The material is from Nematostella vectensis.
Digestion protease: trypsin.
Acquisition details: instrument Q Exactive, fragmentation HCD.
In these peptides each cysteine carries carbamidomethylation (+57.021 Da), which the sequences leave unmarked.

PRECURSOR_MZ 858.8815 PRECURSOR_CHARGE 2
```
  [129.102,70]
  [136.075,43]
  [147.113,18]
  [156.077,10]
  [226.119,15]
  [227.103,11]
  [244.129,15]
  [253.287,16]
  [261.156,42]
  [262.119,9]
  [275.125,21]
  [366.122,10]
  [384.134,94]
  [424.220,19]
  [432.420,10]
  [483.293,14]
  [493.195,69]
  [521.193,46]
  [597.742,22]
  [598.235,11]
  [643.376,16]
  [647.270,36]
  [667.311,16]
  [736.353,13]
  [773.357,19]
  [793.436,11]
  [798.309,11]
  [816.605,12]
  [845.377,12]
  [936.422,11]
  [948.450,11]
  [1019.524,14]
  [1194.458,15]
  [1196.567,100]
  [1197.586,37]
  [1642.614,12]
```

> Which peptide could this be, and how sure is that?
MDHHPEWFNVYNK (0.99)

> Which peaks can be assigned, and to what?
y9 = 1196.567; b3 = 384.134; y1-H2O = 129.102; a4 = 493.195; b4 = 521.193; Y immonium = 136.075; y2 = 261.156; b10 2+ = 647.270; b9 2+ = 597.742; internal HH = 275.125; y3 = 424.220; internal PEWFNV = 773.357; y1 = 147.113; y10 2+ = 667.311; b9 = 1194.458; y2-NH3 = 244.129; internal PE = 227.103; b3-H2O = 366.122; internal FN = 262.119

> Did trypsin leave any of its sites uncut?
No missed cleavages.

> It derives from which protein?
4a-hydroxytetrahydrobiopterin dehydratase (NEMVEDRAFT_v1g238606, A7RIT0), residues 61 to 73.